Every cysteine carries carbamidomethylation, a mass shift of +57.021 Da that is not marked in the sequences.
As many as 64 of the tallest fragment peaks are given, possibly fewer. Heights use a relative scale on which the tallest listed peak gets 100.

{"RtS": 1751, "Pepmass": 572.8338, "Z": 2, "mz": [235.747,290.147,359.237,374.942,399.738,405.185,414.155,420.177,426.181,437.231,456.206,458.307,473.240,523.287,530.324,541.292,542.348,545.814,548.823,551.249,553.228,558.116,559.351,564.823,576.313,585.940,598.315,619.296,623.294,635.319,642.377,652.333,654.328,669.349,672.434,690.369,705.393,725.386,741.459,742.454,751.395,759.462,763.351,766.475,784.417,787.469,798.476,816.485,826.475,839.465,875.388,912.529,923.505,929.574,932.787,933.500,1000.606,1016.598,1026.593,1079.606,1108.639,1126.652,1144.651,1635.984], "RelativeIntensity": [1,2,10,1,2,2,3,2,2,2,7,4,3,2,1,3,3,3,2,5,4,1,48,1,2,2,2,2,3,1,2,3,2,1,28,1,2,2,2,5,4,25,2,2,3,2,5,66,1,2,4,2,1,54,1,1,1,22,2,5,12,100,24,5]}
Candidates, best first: {"QSLGSLTVALR": "99%"}
Modified residues: none
Elemental formula: C49H89N15O16
Theoretical neutral mass: 1143.6612 Da
Precursor mass error: -7.1 ppm
Matched intensity: 58%
Bonds covered: 8 of 10
Protein: Pru domain-containing protein (PDIGIT_LOCUS1942, A0A9W4U5U0)
Organism: Periconia digitata
Measured neutral mass: 1143.653 Da
Residues the ladder does not order: A9-R11
Fragment assignments: y3 (359.237), y8-H2O++ (399.738), b5-NH3 (456.206), y4 (458.307), y5 (559.351), b7-H2O (669.349), y6 (672.434), y7-H2O (741.459), y7 (759.462), y8-H2O (798.476), y8 (816.485), b9-H2O (839.465), y9-NH3 (912.529), y9 (929.574), y10 (1016.598), p (1144.651)

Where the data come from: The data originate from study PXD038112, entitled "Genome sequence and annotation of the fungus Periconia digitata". Sample origin: Periconia digitata. Sample conditions: strain: Y3 (CNCM I-4278); material: mycelium. Protein cleavage by trypsin. MS used: timsTOF Pro.